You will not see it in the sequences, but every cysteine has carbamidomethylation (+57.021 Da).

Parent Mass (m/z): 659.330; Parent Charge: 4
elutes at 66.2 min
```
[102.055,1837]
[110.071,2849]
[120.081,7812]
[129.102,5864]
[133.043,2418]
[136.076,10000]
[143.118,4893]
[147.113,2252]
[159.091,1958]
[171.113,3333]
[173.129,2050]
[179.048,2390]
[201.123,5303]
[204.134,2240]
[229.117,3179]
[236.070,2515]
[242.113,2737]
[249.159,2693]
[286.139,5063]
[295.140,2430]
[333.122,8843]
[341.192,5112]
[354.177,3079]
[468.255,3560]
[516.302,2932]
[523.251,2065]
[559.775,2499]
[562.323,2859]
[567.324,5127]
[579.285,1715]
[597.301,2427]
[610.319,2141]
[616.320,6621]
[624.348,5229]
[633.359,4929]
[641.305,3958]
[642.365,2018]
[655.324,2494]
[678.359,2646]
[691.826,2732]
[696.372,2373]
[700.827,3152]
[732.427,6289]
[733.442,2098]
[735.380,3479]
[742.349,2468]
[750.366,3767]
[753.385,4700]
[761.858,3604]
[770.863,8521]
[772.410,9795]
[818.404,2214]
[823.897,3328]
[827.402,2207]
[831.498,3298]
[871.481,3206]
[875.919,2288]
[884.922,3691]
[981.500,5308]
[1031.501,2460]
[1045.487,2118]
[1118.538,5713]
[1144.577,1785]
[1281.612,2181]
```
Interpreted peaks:
  147.11 y(1)
  204.13 y(2)
  341.19 y(3)
  616.32 y(5)
  772.41 y(7)
  871.48 y(8)
  1031.50 y(9)
  1118.54 y(10)
  559.78 y(10)++
  1281.61 y(11)
  641.31 y(11)++
  691.83 y(12)++
  742.35 y(13)++
  770.86 y(14)++
  827.40 y(15)++
  884.92 y(16)++
  696.37 b(7)
  981.50 b(10)
  129.10 y(1)-H2O
  761.86 y(14)-H2O++
  818.40 y(15)-H2O++
  875.92 y(16)-H2O++
  678.36 b(7)-H2O
  735.38 b(8)-H2O
  750.37 b(15)-NH3++
  143.12 internal-IG-CO
  171.11 internal-IG
  201.12 internal-ID-CO
  229.12 internal-ID
  286.14 internal-GID
  110.07 H immonium
  120.08 F immonium
  133.04 C(cam) immonium
  136.08 Y immonium
Sequence: [Carbamyl]-SARGPAIGIDLGTTYSCVGVFQHGK (confidence 90%)
Modifications: carbamylation on the N-terminus; Elemental formula: C114H180N34O36S; Intensity explained: 60%; Cleavages seen: 15 of 24; Source protein: Heat shock-related 70 kDa protein 2 (HSPA2, P54652); Precursor neutral mass: 2633.291 Da

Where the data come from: Organism(s): Homo sapiens. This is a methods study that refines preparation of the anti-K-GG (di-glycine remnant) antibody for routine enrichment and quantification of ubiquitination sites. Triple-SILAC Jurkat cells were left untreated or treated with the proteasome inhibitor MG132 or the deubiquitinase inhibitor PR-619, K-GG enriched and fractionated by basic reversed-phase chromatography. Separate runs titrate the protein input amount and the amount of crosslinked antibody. Digestion of the proteins employed trypsin. Fragmentation | HCD.